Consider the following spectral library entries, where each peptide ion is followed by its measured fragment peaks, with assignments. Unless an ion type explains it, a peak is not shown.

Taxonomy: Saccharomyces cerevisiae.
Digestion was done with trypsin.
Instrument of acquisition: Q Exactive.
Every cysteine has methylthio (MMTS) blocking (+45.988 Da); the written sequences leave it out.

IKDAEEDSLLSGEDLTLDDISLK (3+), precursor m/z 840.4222
173.1284,"14.5" [int. SL-CO]
187.1441,"6.2" [int. LT-CO]
201.1232,"29.3" [int. SL]
215.1384,"6.0" [int. LT]
229.1185,"11.5" [int. DL]
245.0769,"6.1" [int. ED]
274.1020,"14.2" [int. SGE]
302.0982,"6.4" [int. GED]
316.1491,"11.7" [int. DSL]
347.2271,"37.0" [y(3)]
389.1299,"20.0" [int. SGED]
460.3148,"26.4" [y(4)]
575.3395,"21.3" [y(5)]
690.3658,"49.0" [y(6)]
801.3641,"8.2" [b(7)]
803.4517,"61.3" [y(7)]
870.3907,"6.8" [b(8)-H2O]
888.3945,"30.5" [b(8)]
904.4965,"100.0" [y(8)]
983.4723,"7.4" [b(9)-H2O]
1001.4807,"51.3" [b(9)]
1017.5740,"22.4" [y(9)]
1114.5687,"31.2" [b(10)]
1132.6067,"37.5" [y(10)]
1183.5948,"5.9" [b(11)-H2O]
1261.6504,"5.9" [y(11)]
1318.6630,"24.4" [y(12)]
1405.7108,"35.0" [y(13)]
Est. probability: 99%

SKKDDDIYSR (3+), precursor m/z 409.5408
86.0969,"74.1" [L/I immonium]
136.0754,"23.9" [Y immonium]
175.1187,"39.5" [y(1)]
216.1336,"8.1" [b(2)]
245.1242,"8.1" [y(2)-NH3]
262.1508,"38.3" [y(2)]
345.1575,"18.6" [b(6)++]
425.2133,"100.0" [y(3)]
538.2985,"14.7" [y(4)]
574.2819,"6.7" [b(5)]
671.2967,"7.4" [b(6)-H2O]
689.3106,"19.4" [b(6)]
802.3890,"6.2" [b(7)]
Est. probability: 90%